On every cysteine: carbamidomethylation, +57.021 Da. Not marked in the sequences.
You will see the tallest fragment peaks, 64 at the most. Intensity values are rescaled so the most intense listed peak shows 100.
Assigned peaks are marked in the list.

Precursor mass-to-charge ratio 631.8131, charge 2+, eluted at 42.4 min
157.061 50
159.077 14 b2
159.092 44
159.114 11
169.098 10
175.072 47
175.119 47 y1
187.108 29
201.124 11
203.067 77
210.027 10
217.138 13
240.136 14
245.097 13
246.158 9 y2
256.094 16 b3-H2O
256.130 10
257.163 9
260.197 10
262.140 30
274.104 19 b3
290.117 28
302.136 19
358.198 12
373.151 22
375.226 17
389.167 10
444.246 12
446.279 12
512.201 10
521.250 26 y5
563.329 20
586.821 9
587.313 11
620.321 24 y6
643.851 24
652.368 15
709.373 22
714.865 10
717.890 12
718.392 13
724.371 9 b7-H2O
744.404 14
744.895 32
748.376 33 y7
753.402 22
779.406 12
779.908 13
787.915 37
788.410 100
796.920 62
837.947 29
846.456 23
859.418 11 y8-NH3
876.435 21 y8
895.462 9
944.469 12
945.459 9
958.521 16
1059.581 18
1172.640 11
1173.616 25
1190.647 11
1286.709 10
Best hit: ASDLQQVSGMAR
Chance of being right: 0.99
Mods: none
Chemical formula: C50H87N17O19S
Theoretical neutral mass: 1261.6085 Da
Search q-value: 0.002
Protein's organism: Chlamydomonas reinhardtii

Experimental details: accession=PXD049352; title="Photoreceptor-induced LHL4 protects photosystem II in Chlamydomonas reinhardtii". Sample organism: Chlamydomonas reinhardtii. Digestion of the proteins employed trypsin. Spectra were acquired on Orbitrap Exploris 480.